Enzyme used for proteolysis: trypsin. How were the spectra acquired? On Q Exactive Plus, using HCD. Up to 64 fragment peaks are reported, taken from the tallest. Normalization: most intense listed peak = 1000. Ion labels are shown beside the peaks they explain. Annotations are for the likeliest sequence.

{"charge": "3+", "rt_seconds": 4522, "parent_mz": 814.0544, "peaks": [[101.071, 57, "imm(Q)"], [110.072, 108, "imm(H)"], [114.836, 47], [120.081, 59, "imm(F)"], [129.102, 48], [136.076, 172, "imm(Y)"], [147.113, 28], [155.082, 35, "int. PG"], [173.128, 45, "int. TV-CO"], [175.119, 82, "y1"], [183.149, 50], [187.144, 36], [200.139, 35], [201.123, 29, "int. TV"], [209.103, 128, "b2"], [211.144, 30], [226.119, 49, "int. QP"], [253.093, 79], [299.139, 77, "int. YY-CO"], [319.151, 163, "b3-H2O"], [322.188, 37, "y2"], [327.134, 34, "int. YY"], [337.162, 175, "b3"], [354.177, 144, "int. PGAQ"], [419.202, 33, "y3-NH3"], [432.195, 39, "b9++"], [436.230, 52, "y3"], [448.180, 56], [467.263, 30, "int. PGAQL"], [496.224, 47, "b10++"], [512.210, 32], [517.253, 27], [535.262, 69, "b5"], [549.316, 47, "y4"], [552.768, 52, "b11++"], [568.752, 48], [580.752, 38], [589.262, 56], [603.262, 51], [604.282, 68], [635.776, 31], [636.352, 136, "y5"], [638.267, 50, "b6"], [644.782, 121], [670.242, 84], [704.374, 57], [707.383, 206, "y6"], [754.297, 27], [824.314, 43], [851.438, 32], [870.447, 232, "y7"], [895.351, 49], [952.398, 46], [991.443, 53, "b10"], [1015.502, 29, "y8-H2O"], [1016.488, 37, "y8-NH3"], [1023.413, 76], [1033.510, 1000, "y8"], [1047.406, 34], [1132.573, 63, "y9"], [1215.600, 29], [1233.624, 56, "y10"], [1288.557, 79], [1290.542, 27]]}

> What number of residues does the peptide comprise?
Its length is 22 residues.

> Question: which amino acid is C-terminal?
That is arginine (R).

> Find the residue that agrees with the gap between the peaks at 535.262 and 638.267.
Gap of 103.005 observed, consistent with residue mass 103.009 for cysteine (C).

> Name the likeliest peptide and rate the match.
HAQPTCPGAQLCTVYYASLNFR, very high

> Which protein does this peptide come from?
Fatty acid synthase (FASN, P49327), residues 1553 to 1574.